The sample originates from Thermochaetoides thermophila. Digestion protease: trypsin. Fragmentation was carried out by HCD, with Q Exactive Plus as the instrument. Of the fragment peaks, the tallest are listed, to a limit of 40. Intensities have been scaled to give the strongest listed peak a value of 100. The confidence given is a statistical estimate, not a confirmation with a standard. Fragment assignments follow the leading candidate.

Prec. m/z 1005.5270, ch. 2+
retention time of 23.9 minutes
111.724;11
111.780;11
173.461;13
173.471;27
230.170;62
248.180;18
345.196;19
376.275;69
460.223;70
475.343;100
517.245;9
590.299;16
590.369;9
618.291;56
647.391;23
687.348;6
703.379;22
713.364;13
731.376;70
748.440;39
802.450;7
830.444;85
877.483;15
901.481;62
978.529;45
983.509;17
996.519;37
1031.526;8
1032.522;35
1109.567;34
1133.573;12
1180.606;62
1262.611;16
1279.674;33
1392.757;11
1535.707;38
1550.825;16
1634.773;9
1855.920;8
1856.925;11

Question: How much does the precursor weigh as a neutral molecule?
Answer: 2009.039 Da. Working: subtract the proton mass 1.00728 from the m/z, then multiply by 2.

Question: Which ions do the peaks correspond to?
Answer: 230.170 [cleaved tag]; 345.196 [b1]; 376.275 [y1]; 460.223 [b2]; 475.343 [y2]; 517.245 [b3]; 590.299 [a4]; 590.369 [y3]; 618.291 [b4]; 647.391 [y4]; 703.379 [a5]; 713.364 [b5-H2O]; 731.376 [b5]; 748.440 [y5]; 802.450 [a6]; 830.444 [b6]; 877.483 [y6]; 901.481 [b7]; 978.529 [y7]; 996.519 [p-H2O(2+)]; 1032.522 [b8]; 1109.567 [y8]; 1133.573 [b9]; 1180.606 [y9]; 1262.611 [b10]; 1279.674 [y10]; 1392.757 [y11]; 1535.707 [b13]; 1550.825 [y13]; 1634.773 [b14]

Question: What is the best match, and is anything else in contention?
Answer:
1. (tmt)-DDGTIVAMTETGDVK(tmt) - 0.99

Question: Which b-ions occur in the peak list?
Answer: b1, b2, b3, b4, b5, b6, b7, b8, b9, b10, b13 and b14.

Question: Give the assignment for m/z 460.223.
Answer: The ion observed at m/z 460.223 is b2. It represents the first 2 residues (DD), charge 1+.